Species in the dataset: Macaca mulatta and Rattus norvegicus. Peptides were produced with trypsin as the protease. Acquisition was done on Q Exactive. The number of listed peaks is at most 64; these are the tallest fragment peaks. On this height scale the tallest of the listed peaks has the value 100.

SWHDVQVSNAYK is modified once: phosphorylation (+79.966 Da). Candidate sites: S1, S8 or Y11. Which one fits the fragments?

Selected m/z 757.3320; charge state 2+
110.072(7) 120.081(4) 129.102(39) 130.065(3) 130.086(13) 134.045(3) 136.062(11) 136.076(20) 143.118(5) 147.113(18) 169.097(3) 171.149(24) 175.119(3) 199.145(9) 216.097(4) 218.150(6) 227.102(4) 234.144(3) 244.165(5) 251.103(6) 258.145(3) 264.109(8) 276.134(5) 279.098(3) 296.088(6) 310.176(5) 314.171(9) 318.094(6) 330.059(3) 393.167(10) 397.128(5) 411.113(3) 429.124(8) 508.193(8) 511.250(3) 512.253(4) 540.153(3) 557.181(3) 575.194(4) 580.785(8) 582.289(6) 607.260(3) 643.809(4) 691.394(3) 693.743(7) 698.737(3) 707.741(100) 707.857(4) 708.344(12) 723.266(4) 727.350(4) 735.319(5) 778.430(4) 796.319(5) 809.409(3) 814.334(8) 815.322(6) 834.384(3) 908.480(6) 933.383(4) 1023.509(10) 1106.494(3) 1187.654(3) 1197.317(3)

The location is S1: S(+79.97)WHDVQVSNAYK. S1, not S8, is consistent with y10++ at 580.785, y5 at 582.289 and y9 at 1023.509. A fit to y10++ at 580.785, y5 at 582.289 and y9 at 1023.509 is obtained with S1 and not with Y11.

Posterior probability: 0.90
Labelled peaks: 129.10 -> y1-H2O; 136.08 -> immonium Y; 147.11 -> y1; 130.09 -> y1-NH3; 708.34 -> p-H3PO4++; 1023.51 -> y9; 393.17 -> b3-H3PO4; 580.79 -> y10++; 508.19 -> b4-H3PO4; 110.07 -> immonium H; 582.29 -> y5; 908.48 -> y8; 310.18 -> y2; 735.32 -> b6-H3PO4; 512.25 -> y9++; 834.38 -> b7-H3PO4; 1106.49 -> b10-H3PO4; 809.41 -> y7; 607.26 -> b5-H3PO4